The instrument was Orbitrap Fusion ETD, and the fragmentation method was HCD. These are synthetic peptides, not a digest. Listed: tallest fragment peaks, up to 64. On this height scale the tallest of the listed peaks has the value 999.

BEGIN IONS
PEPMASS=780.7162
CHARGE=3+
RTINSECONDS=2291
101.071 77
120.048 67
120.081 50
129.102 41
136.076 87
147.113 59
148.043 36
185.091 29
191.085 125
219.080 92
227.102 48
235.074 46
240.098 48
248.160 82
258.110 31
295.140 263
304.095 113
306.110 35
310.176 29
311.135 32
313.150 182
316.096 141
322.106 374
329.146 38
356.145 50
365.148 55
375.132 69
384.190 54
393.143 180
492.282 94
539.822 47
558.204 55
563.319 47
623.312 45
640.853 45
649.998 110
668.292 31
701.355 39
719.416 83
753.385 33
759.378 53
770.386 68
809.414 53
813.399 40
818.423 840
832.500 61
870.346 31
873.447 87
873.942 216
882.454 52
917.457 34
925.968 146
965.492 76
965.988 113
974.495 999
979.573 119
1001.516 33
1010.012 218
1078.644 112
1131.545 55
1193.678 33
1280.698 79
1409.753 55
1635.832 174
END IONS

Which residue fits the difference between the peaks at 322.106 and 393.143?
Here the gap is 71.037, a match for alanine (A) with its residue mass of 71.037.

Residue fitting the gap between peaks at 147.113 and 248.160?
The peaks are 101.047 apart, matching threonine (T) with residue mass 101.048.

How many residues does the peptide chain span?
21 residues long.

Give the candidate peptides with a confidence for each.
SSM(ox)APSQPEESDVFLRAPFTK (good)

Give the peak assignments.
974.495 → y17++
818.423 → y14++
322.106 → b3
295.140 → internal-PSQ-H2O
1010.012 → y18++
873.942 → y15-NH3++
313.150 → internal-PSQ
393.143 → b4
1635.832 → y14
925.968 → y16++
191.085 → internal-M(ox)A-CO
979.573 → y8
304.095 → b3-H2O
965.988 → y17-NH3++
1078.644 → y9
492.282 → y4
219.080 → internal-M(ox)A
873.447 → y15-H2O++
719.416 → y6
248.160 → y2
1280.698 → y11
101.071 → Q immonium
965.492 → y17-H2O++
375.132 → b4-H2O
832.500 → y7
147.113 → y1
558.204 → internal-PEESD
365.148 → a4
1409.753 → y12
384.190 → internal-APSQ
759.378 → parent-CH4SO+++
809.414 → y14-H2O++
882.454 → y15++
120.081 → F immonium
356.145 → internal-PEE
227.102 → internal-PE
539.822 → y9++
563.319 → y5
235.074 → internal-SM(ox)
640.853 → y11++
129.102 → y1-H2O
329.146 → b4-CH4SO
306.110 → internal-SM(ox)A
917.457 → y16-NH3++
668.292 → internal-PSQPEE
258.110 → b3-CH4SO
185.091 → internal-PS

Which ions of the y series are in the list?
y1, y2, y4, y5, y6, y7, y8, y9, y11, y12, y14, y15, y16, y17 and y18.

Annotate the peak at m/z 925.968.
The peak at m/z 925.968 is the ion y16++, which here means the last 16 residues (SQPEESDVFLRAPFTK), charge 2+.

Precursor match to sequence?
We calculate m/z 780.7107, so the error is +7.0 ppm.